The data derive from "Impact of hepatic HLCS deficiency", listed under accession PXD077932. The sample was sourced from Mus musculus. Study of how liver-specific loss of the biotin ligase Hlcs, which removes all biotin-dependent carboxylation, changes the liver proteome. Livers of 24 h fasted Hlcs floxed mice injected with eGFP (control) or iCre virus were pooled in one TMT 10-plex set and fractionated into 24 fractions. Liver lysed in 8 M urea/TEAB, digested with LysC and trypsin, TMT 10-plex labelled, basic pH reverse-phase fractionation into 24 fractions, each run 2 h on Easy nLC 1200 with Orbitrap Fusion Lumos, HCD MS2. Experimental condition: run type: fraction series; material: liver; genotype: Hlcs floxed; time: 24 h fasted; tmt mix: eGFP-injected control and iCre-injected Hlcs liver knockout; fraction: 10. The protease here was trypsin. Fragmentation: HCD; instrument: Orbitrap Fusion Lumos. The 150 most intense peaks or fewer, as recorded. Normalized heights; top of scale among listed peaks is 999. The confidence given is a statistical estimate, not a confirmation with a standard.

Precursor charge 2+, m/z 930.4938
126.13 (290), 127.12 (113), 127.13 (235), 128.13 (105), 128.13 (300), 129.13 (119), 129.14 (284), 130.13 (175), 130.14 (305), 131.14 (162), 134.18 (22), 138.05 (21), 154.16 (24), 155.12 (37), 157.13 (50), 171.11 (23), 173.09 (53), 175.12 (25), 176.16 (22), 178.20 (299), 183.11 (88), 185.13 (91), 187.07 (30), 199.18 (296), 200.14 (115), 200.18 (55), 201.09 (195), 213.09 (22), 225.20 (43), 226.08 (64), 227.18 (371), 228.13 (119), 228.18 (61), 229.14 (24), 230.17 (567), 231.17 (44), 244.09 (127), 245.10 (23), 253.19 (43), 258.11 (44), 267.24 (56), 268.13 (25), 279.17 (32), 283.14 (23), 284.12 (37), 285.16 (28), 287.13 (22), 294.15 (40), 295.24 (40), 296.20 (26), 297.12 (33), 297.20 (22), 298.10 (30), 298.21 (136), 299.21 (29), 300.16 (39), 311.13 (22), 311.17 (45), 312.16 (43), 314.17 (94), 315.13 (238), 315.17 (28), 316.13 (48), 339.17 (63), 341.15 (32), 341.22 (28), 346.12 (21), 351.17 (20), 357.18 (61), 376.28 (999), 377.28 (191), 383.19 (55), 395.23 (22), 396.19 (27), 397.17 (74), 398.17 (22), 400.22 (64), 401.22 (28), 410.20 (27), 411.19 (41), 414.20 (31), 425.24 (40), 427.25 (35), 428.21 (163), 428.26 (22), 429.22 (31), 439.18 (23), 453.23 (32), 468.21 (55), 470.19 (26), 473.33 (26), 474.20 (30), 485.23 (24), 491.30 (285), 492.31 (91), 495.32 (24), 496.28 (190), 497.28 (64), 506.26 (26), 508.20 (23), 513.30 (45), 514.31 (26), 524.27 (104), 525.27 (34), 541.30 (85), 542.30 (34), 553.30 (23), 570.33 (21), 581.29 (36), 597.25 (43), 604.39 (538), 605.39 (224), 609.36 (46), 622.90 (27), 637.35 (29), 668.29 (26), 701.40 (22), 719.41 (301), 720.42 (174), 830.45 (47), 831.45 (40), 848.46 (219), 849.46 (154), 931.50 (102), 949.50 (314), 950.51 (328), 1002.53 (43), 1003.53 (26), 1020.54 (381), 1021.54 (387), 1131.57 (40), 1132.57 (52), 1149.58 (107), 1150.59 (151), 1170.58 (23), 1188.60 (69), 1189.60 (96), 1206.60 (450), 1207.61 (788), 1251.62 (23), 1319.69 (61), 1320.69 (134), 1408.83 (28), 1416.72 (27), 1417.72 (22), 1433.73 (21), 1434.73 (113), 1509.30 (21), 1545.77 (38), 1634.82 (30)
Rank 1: ILAENLGEATEDLDK(tmt) (prob. 99%)
Elemental formula: C77[13C]4H135N18[15N]O30
Calculated monoisotopic mass: 1858.9727 Da
Mass error: +0.2 ppm
Backbone bonds with an ion: 13 of 14
Protein: Intermembrane lipid transfer protein VPS13C (Vps13c, Q8BX70)
Observed mass: 1858.973 Da
Assigned peaks: tag reporter 126.13 | tag reporter 127.12 | tag reporter 127.13 | tag reporter 128.13 | tag reporter 128.13 | tag reporter 129.13 | tag reporter 129.14 | tag reporter 130.13 | tag reporter 130.14 | tag reporter 131.14 | internal LA-CO 157.13 | internal LG 171.11 | internal AT 173.09 | internal LA 185.13 | internal GE 187.07 | a2 199.18 | internal NL-CO 200.14 | a2 M+1 200.18 | internal AE 201.09 | internal EN-H2O 226.08 | b2 227.18 | internal NL 228.13 | b2 M+1 228.18 | internal NL M+1 229.14 | tag ion 230.17 | tag ion M+1 231.17 | internal EN 244.09 | internal EN M+1 245.10 | internal GEA 258.11 | internal NLG 285.16 | internal AEN-H2O 297.12 | b3 298.21 | b3 M+1 299.21 | internal LGE 300.16 | internal LAE 314.17 | internal AEN 315.13 | internal LAE M+1 315.17 | internal AEN M+1 316.13 | internal ENL-H2O 339.17 | internal TED 346.12 | internal ENL 357.18 | y1 376.28 | y1 M+1 377.28 | internal ENLG 414.20 | b4 427.25 | internal LAEN 428.21 | b4 M+1 428.26 | internal LAEN M+1 429.22 | y2 491.30 | y2 M+1 492.31 | a5 513.30 | a5 M+1 514.31 | b5-NH3 524.27 | b5-NH3 M+1 525.27 | b5 541.30 | b5 M+1 542.30 | y3 604.39 | y3 M+1 605.39 | b6-NH3 637.35 | y4-H2O 701.40 | y4 719.41 | y4 M+1 720.42 | y5-H2O 830.45 | y5-H2O M+1 831.45 | y5 848.46 | y5 M+1 849.46 | y6 949.50 | y6 M+1 950.51 | y7-H2O 1002.53 | y7-H2O M+1 1003.53 | y7 1020.54 | y7 M+1 1021.54 | y8-H2O 1131.57 | y8-H2O M+1 1132.57 | y8 1149.58 | y8 M+1 1150.59 | y9-H2O 1188.60 | y9-H2O M+1 1189.60 | y9 1206.60 | y10 1319.69 | y11 1433.73